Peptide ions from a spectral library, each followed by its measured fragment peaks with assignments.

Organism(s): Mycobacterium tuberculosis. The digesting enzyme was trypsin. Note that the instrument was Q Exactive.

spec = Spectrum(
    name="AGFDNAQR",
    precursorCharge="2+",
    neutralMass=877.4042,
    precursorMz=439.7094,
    peakList=[(110.072, 290), (120.082, 1000, "Imm-F"), (129.102, 135), (155.081, 107), (175.118, 362, "y1"), (177.103, 167), (215.750, 374), (374.216, 115, "y3"), (488.251, 250, "y4"), (603.288, 550, "y5"), (604.276, 143), (749.961, 112)]
)
Match probability: 99%

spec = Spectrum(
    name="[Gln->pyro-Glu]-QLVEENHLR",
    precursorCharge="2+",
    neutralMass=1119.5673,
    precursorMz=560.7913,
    peakList=[(110.072, 423, "Imm-H"), (111.391, 219), (129.104, 267), (145.130, 238), (175.118, 1000, "y1"), (214.328, 638), (214.355, 614), (229.119, 299, "int(VE)"), (237.811, 242), (288.201, 434, "y2"), (305.001, 320), (324.189, 324, "b3"), (337.787, 243), (539.308, 525, "y4"), (650.870, 226), (668.346, 631, "y5"), (797.387, 787, "y6"), (897.434, 273)]
)
Match probability: 99%

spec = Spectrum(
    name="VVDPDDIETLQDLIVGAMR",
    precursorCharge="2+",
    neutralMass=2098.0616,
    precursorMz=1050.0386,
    peakList=[(160.086, 94), (171.149, 159, "a2"), (175.118, 232, "y1"), (186.128, 103), (213.087, 253, "int(DP)"), (213.928, 611), (229.116, 134, "int(DI)"), (306.159, 145, "y2"), (314.175, 103, "b3"), (328.115, 1000, "int(DPD)"), (410.763, 104), (413.205, 199), (434.218, 404, "y4"), (441.198, 264, "int(PDDI)"), (443.144, 439), (533.281, 371, "y5"), (556.220, 216), (570.239, 159, "int(PDDIE)"), (646.366, 225, "y6"), (655.296, 158), (754.369, 131, "b7"), (759.466, 287, "y7"), (760.456, 154), (874.476, 214, "y8"), (1002.534, 564, "y9"), (1115.635, 344, "y10"), (1116.596, 131), (1168.016, 111), (1216.669, 465, "y11"), (1327.701, 131, "y12-H2O"), (1328.741, 117), (1345.698, 802, "y12"), (1458.775, 249, "y13"), (1688.848, 117, "y15"), (1785.903, 186, "y16"), (1786.957, 191)]
)
Match probability: 99%